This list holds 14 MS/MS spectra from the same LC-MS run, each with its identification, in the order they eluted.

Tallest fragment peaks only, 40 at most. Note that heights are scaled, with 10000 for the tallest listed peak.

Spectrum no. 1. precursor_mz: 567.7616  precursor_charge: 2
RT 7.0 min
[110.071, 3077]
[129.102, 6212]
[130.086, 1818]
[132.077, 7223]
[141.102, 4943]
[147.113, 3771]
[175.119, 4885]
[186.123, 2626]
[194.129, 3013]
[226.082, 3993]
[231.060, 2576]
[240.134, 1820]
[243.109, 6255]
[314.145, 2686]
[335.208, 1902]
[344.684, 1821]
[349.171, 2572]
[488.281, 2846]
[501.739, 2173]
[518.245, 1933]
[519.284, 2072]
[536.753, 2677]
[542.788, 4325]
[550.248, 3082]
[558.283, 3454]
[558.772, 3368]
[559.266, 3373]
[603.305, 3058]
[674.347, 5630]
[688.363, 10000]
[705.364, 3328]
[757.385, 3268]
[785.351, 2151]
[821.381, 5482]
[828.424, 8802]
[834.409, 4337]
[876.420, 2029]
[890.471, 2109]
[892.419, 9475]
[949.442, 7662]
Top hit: NQAM[+15.9949]ADALER
Confidence: 99%
Monoisotopic mass: 1133.5135 Da
Fragment matches: y1+ = 175.119; b2-NH3+ = 226.082; b2+ = 243.109; b3+ = 314.145; y4+ = 488.281; y9-H2O++ = 501.739; y5+ = 603.305; y6+ = 674.347; y7-CH4SO+ = 757.385; y7+ = 821.381; y8-CH4SO+ = 828.424; y8+ = 892.419

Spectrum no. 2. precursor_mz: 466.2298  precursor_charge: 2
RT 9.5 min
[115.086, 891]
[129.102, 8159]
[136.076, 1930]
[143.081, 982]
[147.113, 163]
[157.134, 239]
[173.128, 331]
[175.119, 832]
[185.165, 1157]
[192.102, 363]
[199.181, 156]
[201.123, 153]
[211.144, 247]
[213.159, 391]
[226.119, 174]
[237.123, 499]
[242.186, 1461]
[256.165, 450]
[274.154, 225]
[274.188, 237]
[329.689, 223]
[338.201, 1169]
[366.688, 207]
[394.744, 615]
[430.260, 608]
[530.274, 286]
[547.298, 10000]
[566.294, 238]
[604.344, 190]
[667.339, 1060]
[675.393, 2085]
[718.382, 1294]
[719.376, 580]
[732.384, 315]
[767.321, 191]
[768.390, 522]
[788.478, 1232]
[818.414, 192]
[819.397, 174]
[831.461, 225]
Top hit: YTTYEVR
Confidence: 90%
Monoisotopic mass: 930.4447 Da
Fragment matches: immonium Y = 136.076; y1+ = 175.119; a2+ = 237.123; y2+ = 274.188; y4+ = 566.294; y5+ = 667.339; y6+ = 768.390
Probably co-isolated: AALKPQFR [z=2] - b2+ = 143.081; b3+ = 256.165; y4+ = 547.298; y5+ = 675.393; y6+ = 788.478

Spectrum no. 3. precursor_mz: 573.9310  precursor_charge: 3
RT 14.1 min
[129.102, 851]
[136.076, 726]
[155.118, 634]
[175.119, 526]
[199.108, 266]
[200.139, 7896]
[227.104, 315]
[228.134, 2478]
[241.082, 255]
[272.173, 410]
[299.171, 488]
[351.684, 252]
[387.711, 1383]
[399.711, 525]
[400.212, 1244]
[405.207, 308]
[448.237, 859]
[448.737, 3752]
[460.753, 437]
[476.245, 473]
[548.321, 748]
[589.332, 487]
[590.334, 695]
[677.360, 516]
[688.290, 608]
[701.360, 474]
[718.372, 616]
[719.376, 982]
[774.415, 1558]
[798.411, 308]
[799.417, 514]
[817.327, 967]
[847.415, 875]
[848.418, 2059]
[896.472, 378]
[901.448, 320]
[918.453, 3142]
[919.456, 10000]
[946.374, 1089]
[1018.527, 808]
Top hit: SREEGEEEPEYIPR
Confidence: 99%
Monoisotopic mass: 1718.7748 Da
Fragment matches: immonium Y = 136.076; y1+ = 175.119; y2+ = 272.173; y6++ = 387.711; y4+ = 548.321; y5+ = 677.360; b6+ = 688.290; y6+ = 774.415; b7+ = 817.327; b8+ = 946.374

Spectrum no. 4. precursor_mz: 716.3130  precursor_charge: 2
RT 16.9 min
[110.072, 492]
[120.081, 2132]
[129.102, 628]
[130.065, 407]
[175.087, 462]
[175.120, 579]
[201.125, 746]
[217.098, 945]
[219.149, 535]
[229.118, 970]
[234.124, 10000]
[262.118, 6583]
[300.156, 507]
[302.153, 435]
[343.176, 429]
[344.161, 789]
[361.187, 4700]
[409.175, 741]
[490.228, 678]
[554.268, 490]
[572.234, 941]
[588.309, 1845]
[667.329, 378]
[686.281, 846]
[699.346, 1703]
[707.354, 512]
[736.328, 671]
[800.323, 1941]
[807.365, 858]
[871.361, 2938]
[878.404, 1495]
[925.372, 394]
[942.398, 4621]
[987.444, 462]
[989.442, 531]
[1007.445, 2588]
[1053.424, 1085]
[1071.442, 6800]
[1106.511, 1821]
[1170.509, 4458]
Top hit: NFVEAANNYM[+15.9949]DK
Confidence: 99%
Monoisotopic mass: 1430.6136 Da
Fragment matches: immonium F = 120.081; y1-H2O+ = 129.102; int VE-CO = 201.125; int VE = 229.118; a2+ = 234.124; b2+ = 262.118; int VEA = 300.156; b3-H2O+ = 343.176; b3-NH3+ = 344.161; b3+ = 361.187; y3+ = 409.175; b4+ = 490.228; y4+ = 572.234; y5+ = 686.281; y6-CH4SO+ = 736.328; y6+ = 800.323; y7-CH4SO+ = 807.365; y7+ = 871.361; y8-CH4SO+ = 878.404; y8-NH3+ = 925.372; y8+ = 942.398; y9-CH4SO+ = 1007.445; y9-H2O+ = 1053.424; y9+ = 1071.442; y10-CH4SO+ = 1106.511

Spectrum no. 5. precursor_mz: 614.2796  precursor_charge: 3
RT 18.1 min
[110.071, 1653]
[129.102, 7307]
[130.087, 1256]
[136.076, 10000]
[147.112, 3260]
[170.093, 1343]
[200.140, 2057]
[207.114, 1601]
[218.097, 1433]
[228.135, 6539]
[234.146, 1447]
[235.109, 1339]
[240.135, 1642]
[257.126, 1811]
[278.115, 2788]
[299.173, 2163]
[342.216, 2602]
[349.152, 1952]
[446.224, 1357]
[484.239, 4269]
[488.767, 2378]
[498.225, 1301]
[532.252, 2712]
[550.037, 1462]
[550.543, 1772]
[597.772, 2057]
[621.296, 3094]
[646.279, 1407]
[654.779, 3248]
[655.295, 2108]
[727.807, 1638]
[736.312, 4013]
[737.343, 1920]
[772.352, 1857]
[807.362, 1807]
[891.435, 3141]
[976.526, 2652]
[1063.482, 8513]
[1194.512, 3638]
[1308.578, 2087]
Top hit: GGIAAYNMGDGNVHSYSK
Confidence: 99%
Monoisotopic mass: 1839.8210 Da
Fragment matches: immonium H = 110.071; y1-H2O+ = 129.102; y1-NH3+ = 130.087; immonium Y = 136.076; y1+ = 147.112; a3+ = 200.140; int AY-CO = 207.114; b3+ = 228.135; y2+ = 234.146; int AY = 235.109; int YN = 278.115; b4+ = 299.173; int AYN = 349.152; y8++ = 446.224; y4+ = 484.239; y10++ = 532.252; y11++ = 597.772; y5+ = 621.296; y12-NH3++ = 646.279; y12++ = 654.779; y13-NH3++ = 727.807; y13++ = 736.312; y15++ = 807.362; y8+ = 891.435; y10+ = 1063.482; y11+ = 1194.512; y12+ = 1308.578

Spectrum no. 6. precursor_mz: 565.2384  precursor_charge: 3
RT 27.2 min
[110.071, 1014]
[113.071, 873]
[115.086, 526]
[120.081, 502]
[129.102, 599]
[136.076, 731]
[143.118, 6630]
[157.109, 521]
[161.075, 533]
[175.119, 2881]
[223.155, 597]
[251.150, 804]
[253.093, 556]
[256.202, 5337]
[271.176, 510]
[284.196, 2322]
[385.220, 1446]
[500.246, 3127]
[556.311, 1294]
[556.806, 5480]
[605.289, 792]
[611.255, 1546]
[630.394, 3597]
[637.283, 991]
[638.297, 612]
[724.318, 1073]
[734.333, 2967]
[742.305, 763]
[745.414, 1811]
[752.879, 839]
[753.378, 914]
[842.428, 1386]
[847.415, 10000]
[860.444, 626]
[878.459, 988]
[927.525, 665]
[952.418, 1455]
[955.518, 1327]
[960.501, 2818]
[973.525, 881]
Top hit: LHDNMMPMSPDDYK
Confidence: 90%
Monoisotopic mass: 1692.6946 Da
Fragment matches: immonium H = 110.071; y1-H2O+ = 129.102; immonium Y = 136.076; a2+ = 223.155; b2+ = 251.150; b5+ = 611.255; y5+ = 637.283; y6+ = 724.318; b6+ = 742.305; y8+ = 952.418
Probably co-isolated: RLDDLASAIR [z=2] - y1+ = 175.119; b3+ = 385.220; b4+ = 500.246; y6+ = 630.394; y8+ = 860.444; b9+ = 955.518

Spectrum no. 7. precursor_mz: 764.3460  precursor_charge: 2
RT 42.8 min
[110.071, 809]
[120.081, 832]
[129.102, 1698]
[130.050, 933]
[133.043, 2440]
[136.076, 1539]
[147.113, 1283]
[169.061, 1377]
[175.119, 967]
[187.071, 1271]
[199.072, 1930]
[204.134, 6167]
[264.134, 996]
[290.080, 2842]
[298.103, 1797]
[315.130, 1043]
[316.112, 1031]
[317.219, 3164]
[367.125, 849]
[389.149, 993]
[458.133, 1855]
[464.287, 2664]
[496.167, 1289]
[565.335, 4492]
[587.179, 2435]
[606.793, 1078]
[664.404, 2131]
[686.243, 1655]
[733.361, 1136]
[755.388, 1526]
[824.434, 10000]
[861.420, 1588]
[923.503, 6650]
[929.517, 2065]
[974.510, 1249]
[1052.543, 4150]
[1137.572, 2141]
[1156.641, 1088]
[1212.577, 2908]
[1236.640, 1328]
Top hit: EGEC[+57.0215]EVC[+57.0215]VTFLGK
Confidence: 99%
Monoisotopic mass: 1526.6745 Da | From protein: Mesencephalic astrocyte-derived neurotrophic factor (manf, A0A2U9BEA1) | Protein positions: 25-37
Fragment matches: immonium F = 120.081; y1-H2O+ = 129.102; immonium C(cam) = 133.043; y1+ = 147.113; b2-H2O+ = 169.061; b2+ = 187.071; y2+ = 204.134; int EC[+57.0215] = 290.080; b3-H2O+ = 298.103; b3+ = 316.112; y3+ = 317.219; int C[+57.0215]EV = 389.149; b4-H2O+ = 458.133; y4+ = 464.287; y5+ = 565.335; b5-H2O+ = 587.179; y10++ = 606.793; y6+ = 664.404; b6-H2O+ = 686.243; y7+ = 824.434; y8+ = 923.503; y9+ = 1052.543; y10+ = 1212.577
Probably co-isolated: QYVYLQAQFPDR [z=2] - y1+ = 175.119; y6+ = 733.361; y7+ = 861.420; y8+ = 974.510; y9+ = 1137.572; y10+ = 1236.640

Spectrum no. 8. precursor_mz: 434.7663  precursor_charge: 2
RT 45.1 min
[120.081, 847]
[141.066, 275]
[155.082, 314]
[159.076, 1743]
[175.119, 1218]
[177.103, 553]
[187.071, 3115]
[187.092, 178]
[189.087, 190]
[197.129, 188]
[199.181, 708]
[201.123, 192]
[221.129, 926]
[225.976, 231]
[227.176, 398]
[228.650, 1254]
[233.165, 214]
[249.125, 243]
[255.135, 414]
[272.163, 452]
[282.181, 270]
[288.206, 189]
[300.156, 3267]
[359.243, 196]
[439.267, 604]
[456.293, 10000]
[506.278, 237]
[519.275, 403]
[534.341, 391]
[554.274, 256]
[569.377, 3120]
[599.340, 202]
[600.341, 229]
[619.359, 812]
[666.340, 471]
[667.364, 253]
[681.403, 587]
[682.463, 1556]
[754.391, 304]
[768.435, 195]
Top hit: DALLPALR
Confidence: 99%
Monoisotopic mass: 867.5178 Da
Fragment matches: a2+ = 159.076; y1+ = 175.119; b2+ = 187.071; int LL-CO = 199.181; int LL = 227.176; y4++ = 228.650; a3+ = 272.163; int LPA = 282.181; y2+ = 288.206; b3+ = 300.156; y3+ = 359.243; y4-NH3+ = 439.267; y4+ = 456.293; y5+ = 569.377; y6+ = 682.463

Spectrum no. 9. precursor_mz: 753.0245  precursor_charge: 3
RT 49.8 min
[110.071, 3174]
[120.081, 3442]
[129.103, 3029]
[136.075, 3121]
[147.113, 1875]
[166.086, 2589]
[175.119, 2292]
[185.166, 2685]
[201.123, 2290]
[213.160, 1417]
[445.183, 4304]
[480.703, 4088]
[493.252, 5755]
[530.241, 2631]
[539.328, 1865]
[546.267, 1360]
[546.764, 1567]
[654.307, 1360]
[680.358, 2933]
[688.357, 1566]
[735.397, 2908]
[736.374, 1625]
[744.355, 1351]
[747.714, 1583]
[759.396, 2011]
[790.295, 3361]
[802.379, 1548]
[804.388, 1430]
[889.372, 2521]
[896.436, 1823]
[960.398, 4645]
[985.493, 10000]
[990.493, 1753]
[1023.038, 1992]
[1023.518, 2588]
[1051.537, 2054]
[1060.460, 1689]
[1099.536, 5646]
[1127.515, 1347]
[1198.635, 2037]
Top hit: VM[+15.9949]DPDSEVAVVNPEAADLVDR
Confidence: 90%
Monoisotopic mass: 2256.0580 Da
Fragment matches: y1+ = 175.119; y9++ = 493.252; y6+ = 688.357; y7+ = 759.396; b7+ = 790.295; b8+ = 889.372; b9+ = 960.398; y9+ = 985.493; y10+ = 1099.536

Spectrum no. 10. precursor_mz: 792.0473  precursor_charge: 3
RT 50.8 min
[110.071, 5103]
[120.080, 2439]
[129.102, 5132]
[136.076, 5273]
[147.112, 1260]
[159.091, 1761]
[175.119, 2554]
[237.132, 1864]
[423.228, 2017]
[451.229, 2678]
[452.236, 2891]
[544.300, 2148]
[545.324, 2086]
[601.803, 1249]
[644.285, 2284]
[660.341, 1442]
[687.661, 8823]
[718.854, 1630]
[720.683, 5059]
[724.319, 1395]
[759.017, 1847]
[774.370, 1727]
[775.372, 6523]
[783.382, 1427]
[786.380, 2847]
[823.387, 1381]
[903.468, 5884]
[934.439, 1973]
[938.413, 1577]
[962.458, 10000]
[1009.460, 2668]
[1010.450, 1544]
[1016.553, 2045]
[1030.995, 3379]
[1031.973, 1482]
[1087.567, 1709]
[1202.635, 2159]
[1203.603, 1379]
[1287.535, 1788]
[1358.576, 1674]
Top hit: VDVHGSEVDAYDAIKDDAWLR
Confidence: 99%
Monoisotopic mass: 2373.1237 Da
Fragment matches: immonium H = 110.071; immonium Y = 136.076; immonium W = 159.091; y1+ = 175.119; int VH = 237.132; b4+ = 451.229; y7++ = 452.236; y9++ = 544.300; y4+ = 545.324; y10++ = 601.803; b12++ = 644.285; y5+ = 660.341; y18+++ = 687.661; y12++ = 718.854; y19+++ = 720.683; b7+ = 724.319; y6+ = 775.372; prec-NH3+++ = 786.380; b8+ = 823.387; y7+ = 903.468; b9+ = 938.413; y17++ = 962.458; b10+ = 1009.460; y8+ = 1016.553; y18++ = 1030.995; y10+ = 1202.635; b12+ = 1287.535; b13+ = 1358.576

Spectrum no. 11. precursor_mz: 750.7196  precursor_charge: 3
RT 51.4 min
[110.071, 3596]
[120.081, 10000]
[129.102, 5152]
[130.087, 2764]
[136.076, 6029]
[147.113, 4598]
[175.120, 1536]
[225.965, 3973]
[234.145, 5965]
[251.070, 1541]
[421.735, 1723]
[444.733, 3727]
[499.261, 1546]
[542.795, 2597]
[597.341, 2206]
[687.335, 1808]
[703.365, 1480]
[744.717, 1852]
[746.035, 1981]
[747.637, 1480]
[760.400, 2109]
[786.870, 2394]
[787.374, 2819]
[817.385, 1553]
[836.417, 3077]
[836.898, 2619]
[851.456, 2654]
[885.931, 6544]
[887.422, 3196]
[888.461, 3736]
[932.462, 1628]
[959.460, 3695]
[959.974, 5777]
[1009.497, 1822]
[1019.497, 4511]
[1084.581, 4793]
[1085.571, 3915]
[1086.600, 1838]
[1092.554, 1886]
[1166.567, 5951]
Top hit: TREPLYQMFPHGDVVFVSK
Confidence: 99%
Monoisotopic mass: 2249.1303 Da
Fragment matches: immonium H = 110.071; immonium F = 120.081; y1-H2O+ = 129.102; y1-NH3+ = 130.087; immonium Y = 136.076; y1+ = 147.113; y2+ = 234.145; b7++ = 444.733; y10++ = 542.795; b5+ = 597.341; prec-H2O+++ = 744.717; b6+ = 760.400; b13++ = 786.870; b13++ isotope = 787.374; b15++ = 885.931; b7+ = 888.461; b16++ = 959.460; b8+ = 1019.497; y10+ = 1084.581; b9+ = 1166.567

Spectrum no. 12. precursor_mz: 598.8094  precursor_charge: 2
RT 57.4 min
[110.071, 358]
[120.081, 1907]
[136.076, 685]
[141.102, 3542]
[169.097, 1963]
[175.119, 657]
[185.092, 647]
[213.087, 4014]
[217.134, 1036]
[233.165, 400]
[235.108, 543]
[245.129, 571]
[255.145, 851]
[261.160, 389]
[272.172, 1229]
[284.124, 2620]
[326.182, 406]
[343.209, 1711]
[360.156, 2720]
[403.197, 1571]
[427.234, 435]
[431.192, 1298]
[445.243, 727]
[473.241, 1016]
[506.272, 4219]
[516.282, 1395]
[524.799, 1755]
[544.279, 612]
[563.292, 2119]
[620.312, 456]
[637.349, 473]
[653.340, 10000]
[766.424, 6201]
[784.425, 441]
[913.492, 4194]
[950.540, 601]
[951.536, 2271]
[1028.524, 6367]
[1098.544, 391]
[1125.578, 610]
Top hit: APDFLFYAPR
Confidence: 99%
Monoisotopic mass: 1195.6026 Da
Fragment matches: immonium F = 120.081; immonium Y = 136.076; a2+ = 141.102; b2+ = 169.097; y1+ = 175.119; int PD-CO = 185.092; int PD = 213.087; int FL-CO = 233.165; int YA = 235.108; y2-NH3+ = 255.145; int FL = 261.160; y2+ = 272.172; b3+ = 284.124; y3-NH3+ = 326.182; y3+ = 343.209; int PDF = 360.156; a4+ = 403.197; b4+ = 431.192; int PDFL = 473.241; y4+ = 506.272; a5+ = 516.282; b5+ = 544.279; y9++ = 563.292; int PDFLF = 620.312; y5+ = 653.340; y6+ = 766.424; y7+ = 913.492; y8+ = 1028.524; y9+ = 1125.578

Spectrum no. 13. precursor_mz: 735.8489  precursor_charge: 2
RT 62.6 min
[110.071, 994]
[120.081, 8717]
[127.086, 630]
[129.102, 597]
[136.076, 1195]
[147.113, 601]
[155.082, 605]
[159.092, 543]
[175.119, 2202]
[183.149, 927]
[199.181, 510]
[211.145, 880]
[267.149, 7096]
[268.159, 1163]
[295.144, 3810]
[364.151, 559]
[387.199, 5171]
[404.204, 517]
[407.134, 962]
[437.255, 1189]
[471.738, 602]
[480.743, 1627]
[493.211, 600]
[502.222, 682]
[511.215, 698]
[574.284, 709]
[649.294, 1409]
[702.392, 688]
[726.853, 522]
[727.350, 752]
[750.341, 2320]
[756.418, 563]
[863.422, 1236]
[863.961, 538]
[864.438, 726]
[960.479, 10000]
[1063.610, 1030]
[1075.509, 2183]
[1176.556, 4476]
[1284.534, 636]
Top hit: FFTDPLTFDPDR
Confidence: 99%
Monoisotopic mass: 1469.6827 Da
Fragment matches: immonium F = 120.081; y1+ = 175.119; int PL-CO = 183.149; int PL = 211.145; a2+ = 267.149; b2+ = 295.144; int FTD = 364.151; y3+ = 387.199; y8-H2O++ = 471.738; y8++ = 480.743; b4-H2O+ = 493.211; y4+ = 502.222; b4+ = 511.215; int PLTFD = 574.284; y5+ = 649.294; y6+ = 750.341; y7+ = 863.422; y8+ = 960.479; y9+ = 1075.509; y10+ = 1176.556

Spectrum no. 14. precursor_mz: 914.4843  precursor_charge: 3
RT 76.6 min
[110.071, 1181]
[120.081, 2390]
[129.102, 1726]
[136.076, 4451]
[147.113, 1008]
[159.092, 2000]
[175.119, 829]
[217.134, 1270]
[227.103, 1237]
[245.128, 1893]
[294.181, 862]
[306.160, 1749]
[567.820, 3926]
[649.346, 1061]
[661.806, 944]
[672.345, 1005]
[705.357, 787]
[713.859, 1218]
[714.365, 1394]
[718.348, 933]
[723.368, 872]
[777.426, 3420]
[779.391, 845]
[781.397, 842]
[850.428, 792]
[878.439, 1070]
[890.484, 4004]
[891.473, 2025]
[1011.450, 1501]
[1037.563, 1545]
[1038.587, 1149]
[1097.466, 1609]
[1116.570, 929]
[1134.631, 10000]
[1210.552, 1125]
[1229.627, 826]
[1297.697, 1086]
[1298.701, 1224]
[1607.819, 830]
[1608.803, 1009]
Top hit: WFAM[+15.9949]KPIPELGGTYPFIGNALQFK
Confidence: 90%
Monoisotopic mass: 2740.4087 Da
Fragment matches: immonium F = 120.081; y1-H2O+ = 129.102; immonium Y = 136.076; y1+ = 147.113; immonium W = 159.092; int PF-CO = 217.134; int PE = 227.103; int PF = 245.128; y2+ = 294.181; a2+ = 306.160; y10++ = 567.820; y11++ = 649.346; b12++ = 672.345; b13-H2O++ = 713.859; b13-H2O++ isotope = 714.365; y7+ = 777.426; y10+ = 1134.631; b10+ = 1229.627; y11+ = 1297.697; y11+ isotope = 1298.701

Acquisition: The biological source of the sample is Scophthalmus maximus. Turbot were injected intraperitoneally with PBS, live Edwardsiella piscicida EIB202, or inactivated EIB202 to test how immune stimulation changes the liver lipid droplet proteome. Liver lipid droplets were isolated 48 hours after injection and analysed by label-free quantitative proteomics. Sample conditions: material: liver lipid droplets; time: 48 hours post-injection; treatment: PBS injection (control). Protease used: trypsin. Instrument and fragmentation method: Q Exactive HF, HCD.